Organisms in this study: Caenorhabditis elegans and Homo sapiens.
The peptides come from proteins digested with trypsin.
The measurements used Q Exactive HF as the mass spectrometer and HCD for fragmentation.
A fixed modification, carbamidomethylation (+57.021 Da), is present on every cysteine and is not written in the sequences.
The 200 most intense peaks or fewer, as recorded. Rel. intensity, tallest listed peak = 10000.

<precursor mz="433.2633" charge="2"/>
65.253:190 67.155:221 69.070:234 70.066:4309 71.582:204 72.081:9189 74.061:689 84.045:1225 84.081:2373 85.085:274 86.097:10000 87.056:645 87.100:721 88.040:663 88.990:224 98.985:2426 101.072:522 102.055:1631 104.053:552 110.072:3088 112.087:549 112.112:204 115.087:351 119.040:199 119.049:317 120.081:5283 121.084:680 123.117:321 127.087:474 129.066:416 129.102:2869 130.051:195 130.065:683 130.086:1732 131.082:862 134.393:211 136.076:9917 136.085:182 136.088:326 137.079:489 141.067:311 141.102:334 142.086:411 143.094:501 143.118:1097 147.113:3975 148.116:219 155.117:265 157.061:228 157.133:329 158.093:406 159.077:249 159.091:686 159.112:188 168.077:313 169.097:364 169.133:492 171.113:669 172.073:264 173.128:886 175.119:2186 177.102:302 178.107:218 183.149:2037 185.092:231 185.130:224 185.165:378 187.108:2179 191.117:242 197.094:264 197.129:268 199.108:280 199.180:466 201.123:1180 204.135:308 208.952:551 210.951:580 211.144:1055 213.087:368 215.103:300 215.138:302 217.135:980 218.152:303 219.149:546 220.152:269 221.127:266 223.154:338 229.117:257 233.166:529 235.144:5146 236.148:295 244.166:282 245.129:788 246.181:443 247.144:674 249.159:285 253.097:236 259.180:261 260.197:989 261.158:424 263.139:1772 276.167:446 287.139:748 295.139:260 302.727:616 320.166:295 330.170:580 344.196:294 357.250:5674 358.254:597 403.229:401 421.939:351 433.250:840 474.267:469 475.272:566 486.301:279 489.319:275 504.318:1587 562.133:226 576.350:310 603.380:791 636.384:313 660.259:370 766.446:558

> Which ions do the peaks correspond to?
* 70.066 = immonium P
* 72.081 = immonium V
* 84.081 = immonium K-NH3
* 85.085 = immonium K-NH3 13C
* 86.097 = immonium L/I
* 87.100 = immonium L/I 13C
* 120.081 = immonium F
* 121.084 = immonium F 13C
* 129.102 = y1-H2O+
* 130.086 = y1-NH3+
* 136.076 = immonium Y
* 137.079 = immonium Y 13C
* 147.113 = y1+
* 148.116 = y1+ 13C
* 183.149 = internal PI-CO
* 211.144 = internal PI
* 219.149 = internal VF-CO
* 235.144 = a2+
* 236.148 = a2+ 13C
* 245.129 = b2-H2O+
* 247.144 = internal VF
* 260.197 = y2+
* 263.139 = b2+
* 344.196 = b3-H2O+
* 357.250 = y3+
* 358.254 = y3+ 13C
* 504.318 = y4+
* 603.380 = y5+
* 766.446 = y6+

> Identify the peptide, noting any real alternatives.
VYVFPIK
How sure: 0.99